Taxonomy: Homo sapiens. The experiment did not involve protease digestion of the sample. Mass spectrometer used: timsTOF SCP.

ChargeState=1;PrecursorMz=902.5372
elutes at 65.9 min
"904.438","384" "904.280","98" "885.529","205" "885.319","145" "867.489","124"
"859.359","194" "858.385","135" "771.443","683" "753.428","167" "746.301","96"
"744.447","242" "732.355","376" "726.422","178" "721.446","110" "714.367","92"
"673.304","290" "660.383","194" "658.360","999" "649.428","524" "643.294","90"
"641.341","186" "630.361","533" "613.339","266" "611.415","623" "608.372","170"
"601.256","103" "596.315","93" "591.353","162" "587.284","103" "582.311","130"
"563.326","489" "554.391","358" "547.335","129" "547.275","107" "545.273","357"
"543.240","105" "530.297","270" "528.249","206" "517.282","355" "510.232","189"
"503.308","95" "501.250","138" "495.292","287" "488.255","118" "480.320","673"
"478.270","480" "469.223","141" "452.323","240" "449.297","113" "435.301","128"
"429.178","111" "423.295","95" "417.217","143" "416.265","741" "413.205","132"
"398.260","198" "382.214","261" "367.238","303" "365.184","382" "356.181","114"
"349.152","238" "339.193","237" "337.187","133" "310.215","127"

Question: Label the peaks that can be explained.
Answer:
554.391: y5
611.415: y6
349.152: b3
545.273: b5
658.360: b6
771.443: b7
429.178: b4-NH3
528.249: b5-NH3
753.428: b7-H2O
517.282: a5
630.361: a6
310.215: int. PVL
367.238: int. GPVL
382.214: int. QGPV
423.295: int. PVLL

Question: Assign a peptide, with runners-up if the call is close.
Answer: YQGPVLLI - 0.99

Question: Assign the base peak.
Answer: The peak at m/z 658.360 is assigned to b6, which represents the first 6 residues (YQGPVL), charge 1+.

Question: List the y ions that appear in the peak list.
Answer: y5 and y6.

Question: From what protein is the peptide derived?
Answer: Phosphatidylserine lipase ABHD16A (ABHD16A, O95870), residues 418 to 425.